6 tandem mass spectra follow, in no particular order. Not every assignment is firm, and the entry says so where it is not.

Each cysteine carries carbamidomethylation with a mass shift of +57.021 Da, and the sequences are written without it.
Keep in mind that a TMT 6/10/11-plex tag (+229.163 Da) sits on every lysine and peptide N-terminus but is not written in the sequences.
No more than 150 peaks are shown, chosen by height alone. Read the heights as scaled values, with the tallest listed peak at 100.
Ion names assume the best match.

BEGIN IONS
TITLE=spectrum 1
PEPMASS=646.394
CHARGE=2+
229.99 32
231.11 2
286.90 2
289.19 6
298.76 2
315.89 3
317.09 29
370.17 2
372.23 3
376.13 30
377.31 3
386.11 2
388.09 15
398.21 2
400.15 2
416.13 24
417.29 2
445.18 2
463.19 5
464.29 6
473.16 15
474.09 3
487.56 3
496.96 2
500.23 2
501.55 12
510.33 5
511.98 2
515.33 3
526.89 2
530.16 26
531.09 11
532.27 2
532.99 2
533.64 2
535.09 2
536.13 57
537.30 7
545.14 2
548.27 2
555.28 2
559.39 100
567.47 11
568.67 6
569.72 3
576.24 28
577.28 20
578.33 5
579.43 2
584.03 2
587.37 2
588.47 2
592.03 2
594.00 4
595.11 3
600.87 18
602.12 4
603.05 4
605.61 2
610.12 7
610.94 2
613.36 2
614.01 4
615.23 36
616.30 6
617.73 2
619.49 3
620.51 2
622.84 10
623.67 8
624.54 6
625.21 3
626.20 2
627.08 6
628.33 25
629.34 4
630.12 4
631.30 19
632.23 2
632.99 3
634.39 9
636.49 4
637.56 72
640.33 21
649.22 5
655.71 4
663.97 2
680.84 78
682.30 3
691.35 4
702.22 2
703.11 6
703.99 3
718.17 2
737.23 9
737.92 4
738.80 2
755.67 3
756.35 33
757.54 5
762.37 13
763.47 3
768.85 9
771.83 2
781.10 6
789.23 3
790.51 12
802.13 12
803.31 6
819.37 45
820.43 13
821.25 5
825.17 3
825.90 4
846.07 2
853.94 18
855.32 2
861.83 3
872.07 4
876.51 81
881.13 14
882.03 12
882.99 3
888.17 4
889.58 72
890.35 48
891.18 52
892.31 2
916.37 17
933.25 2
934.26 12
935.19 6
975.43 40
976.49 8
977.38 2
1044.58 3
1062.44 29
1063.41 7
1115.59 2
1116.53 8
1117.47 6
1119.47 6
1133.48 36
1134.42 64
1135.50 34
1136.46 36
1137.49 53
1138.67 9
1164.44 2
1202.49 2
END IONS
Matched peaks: 376.13 y1, 536.13 y2, 649.22 y3, 762.37 y4, 819.37 y5, 876.51 y6, 975.43 y7, 317.09 b1, 416.13 b2, 473.16 b3, 530.16 b4, 756.35 b6, 916.37 b7, 631.30 y3-H2O, 398.21 b2-H2O, 625.21 b5-H2O, 388.09 a2, 637.56 parent-H2O++, 377.31 y1 iso1, 417.29 b2 iso1, 474.09 b3 iso1, 531.09 b4 iso1, 537.30 y2 iso1, 757.54 b6 iso1, 763.47 y4 iso1, 820.43 y5 iso1, 976.49 y7 iso1
Match: SVGGLLCK, high, 99%

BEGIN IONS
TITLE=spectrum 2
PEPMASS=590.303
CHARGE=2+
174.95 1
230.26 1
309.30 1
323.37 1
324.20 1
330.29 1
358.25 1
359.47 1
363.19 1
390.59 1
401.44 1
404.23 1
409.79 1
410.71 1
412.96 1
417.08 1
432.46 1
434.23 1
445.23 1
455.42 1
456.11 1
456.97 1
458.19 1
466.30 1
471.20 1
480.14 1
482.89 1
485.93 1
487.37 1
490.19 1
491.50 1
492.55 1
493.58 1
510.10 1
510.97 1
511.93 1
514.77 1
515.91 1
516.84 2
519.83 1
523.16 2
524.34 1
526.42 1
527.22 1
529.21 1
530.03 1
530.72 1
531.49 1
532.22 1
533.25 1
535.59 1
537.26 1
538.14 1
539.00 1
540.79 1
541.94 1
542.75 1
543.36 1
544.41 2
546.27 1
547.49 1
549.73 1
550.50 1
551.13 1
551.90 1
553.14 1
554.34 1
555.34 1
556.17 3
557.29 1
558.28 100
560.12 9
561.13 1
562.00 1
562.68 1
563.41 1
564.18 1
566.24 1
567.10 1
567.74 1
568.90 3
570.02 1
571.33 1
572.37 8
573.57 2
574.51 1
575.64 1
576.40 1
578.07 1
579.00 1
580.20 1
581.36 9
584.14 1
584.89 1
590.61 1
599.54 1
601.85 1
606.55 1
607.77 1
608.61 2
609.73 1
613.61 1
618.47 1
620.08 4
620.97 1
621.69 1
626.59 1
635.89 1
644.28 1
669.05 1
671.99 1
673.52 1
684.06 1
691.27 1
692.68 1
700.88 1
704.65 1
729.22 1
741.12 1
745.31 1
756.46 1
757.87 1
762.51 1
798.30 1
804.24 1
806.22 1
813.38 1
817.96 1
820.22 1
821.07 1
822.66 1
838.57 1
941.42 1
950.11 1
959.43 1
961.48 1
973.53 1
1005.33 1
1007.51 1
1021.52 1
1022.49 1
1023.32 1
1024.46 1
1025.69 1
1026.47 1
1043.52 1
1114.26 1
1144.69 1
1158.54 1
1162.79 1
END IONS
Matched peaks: none
Match: unidentified

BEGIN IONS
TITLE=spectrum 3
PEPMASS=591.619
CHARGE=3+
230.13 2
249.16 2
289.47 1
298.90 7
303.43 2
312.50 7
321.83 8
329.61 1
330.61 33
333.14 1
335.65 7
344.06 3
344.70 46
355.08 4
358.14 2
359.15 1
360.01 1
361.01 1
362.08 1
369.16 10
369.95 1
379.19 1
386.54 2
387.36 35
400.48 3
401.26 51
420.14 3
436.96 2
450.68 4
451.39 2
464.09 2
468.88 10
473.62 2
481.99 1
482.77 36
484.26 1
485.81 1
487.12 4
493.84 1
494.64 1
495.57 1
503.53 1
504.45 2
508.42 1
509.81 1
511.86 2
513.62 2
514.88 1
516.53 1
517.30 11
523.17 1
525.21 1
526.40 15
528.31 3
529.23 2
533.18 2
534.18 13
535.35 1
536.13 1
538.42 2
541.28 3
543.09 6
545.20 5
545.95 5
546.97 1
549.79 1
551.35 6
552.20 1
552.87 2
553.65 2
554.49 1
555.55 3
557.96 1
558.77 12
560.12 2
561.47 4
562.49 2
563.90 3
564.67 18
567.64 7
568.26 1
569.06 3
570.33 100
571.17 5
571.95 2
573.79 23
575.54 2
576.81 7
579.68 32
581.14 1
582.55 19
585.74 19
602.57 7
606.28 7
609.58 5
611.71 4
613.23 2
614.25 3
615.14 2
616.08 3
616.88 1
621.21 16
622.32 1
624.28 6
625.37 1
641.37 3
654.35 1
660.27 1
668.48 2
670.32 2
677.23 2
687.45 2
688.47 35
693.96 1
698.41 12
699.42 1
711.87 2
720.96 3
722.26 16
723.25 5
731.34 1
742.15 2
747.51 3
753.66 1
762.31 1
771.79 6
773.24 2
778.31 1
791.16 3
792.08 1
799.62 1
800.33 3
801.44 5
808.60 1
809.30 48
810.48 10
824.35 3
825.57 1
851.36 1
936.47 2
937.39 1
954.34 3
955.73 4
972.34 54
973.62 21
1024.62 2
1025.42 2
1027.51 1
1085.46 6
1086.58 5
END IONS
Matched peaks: 420.14 y4, 534.18 y5, 621.21 y6, 722.26 y7, 809.30 y8, 972.34 y9, 1085.46 y10, 464.09 b2, 551.35 b3, 344.70 b4++, 801.44 b5, 401.26 b5++, 482.77 b6++, 526.40 b7++, 576.81 b8++, 677.23 b10++, 533.18 b3-H2O, 517.30 b7-H2O++, 585.74 parent-H2O+++, 535.35 y5 iso1, 552.20 b3 iso1, 622.32 y6 iso1, 723.25 y7 iso1, 810.48 y8 iso1, 1086.58 y10 iso1
Match: SM[Oxidation]SHIYSTSNSASR, high, 99%

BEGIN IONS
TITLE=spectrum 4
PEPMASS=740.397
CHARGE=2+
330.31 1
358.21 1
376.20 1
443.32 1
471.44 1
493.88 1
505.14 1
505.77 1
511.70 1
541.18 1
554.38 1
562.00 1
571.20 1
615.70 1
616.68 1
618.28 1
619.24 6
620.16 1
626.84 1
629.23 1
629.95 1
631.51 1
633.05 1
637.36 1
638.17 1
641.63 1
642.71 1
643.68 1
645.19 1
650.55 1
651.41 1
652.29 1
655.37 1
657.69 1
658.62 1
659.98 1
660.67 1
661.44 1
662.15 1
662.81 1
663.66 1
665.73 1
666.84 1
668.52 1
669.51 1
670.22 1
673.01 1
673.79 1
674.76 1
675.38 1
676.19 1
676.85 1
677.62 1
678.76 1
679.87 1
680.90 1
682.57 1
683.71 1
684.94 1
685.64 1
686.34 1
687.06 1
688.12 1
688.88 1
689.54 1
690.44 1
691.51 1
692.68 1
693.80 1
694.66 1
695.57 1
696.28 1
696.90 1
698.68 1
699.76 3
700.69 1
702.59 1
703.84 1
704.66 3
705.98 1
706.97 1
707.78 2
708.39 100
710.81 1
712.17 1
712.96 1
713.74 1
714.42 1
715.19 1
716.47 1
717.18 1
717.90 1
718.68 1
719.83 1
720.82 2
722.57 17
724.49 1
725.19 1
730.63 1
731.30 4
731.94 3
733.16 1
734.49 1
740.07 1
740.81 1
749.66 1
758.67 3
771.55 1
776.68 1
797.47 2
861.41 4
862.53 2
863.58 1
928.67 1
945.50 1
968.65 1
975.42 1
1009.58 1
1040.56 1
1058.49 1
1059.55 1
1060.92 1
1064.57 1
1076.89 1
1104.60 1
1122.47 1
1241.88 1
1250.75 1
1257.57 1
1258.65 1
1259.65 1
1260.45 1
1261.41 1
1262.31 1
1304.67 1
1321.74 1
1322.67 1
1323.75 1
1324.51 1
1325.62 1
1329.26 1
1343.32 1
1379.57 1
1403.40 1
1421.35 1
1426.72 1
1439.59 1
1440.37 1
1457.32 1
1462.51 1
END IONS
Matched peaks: none
Match: no reliable match

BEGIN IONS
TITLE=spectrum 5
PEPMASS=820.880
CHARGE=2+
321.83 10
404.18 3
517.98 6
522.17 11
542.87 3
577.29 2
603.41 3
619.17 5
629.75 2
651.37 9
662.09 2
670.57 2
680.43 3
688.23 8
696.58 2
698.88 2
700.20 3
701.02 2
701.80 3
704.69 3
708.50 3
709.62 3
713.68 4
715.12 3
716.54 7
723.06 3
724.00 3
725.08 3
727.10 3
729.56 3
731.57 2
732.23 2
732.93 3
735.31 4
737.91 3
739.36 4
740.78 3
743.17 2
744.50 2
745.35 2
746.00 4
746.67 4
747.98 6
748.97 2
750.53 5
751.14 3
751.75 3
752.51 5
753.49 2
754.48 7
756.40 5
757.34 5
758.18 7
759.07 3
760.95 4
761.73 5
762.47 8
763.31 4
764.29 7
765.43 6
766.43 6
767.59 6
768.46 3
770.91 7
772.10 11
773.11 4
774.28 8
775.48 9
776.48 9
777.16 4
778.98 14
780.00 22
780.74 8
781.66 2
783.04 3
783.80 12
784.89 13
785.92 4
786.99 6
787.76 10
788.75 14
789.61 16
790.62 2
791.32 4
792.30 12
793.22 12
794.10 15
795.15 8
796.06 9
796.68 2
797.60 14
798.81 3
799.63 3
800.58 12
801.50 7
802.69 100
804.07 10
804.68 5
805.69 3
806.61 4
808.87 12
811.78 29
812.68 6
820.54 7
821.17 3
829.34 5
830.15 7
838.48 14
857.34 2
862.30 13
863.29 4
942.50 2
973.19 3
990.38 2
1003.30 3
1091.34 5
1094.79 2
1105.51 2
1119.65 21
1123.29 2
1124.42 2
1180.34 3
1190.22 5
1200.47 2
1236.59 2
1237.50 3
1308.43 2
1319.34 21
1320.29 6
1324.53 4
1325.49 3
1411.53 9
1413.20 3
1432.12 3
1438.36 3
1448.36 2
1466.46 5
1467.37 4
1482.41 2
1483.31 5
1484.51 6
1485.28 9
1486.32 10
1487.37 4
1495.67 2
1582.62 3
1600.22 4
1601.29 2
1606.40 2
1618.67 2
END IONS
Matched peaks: 321.83 y2, 522.17 y4, 651.37 y5, 862.30 y7, 1123.29 y9, 1180.34 y10, 404.18 b2, 517.98 b4, 778.98 b6, 990.38 b8, 1319.34 b11, 1466.46 b12, 811.78 parent-H2O++, 863.29 y7 iso1, 1320.29 b11 iso1, 1467.37 b12 iso1
Match: SSGGTCPNEAEFR, high, 99%

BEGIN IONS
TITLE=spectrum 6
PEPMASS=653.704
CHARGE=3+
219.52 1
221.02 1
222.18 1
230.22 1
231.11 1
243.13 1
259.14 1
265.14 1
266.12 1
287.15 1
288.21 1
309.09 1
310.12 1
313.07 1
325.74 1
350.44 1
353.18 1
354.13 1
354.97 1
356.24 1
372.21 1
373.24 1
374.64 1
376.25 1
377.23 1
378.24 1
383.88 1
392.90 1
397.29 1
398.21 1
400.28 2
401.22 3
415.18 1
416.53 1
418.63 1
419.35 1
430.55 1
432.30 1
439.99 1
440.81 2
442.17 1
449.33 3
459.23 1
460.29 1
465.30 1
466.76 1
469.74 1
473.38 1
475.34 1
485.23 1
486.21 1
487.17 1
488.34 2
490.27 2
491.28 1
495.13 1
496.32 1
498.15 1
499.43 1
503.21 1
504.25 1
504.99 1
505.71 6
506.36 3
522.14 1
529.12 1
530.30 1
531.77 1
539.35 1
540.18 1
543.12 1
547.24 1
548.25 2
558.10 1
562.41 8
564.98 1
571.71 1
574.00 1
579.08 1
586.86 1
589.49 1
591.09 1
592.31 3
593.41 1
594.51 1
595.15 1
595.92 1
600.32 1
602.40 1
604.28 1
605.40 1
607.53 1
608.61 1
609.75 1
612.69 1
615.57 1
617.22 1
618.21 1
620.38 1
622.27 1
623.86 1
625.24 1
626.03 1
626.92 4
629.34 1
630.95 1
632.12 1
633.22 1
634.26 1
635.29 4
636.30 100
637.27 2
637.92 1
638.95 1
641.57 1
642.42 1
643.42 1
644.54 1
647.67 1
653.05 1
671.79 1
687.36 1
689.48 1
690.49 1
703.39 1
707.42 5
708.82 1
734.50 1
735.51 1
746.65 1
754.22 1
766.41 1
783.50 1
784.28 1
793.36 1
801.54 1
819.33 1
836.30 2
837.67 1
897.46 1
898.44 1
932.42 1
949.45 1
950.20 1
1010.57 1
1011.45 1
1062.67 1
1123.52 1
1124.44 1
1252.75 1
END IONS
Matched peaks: none
Match: unassigned

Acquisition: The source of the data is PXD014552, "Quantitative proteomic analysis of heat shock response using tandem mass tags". The sample was prepared from Saccharomyces cerevisiae. Yeast proteome changes during the heat shock response were quantified with TMT 2-plex labelling to assess the precision of peptide-level quantitation using multinotch MS3. Each labelled mix combines two conditions, was fractionated by basic-pH reversed-phase chromatography, and was analysed as a series of fractions; three such experiments were run. Fragment tolerance: 0.5 m/z.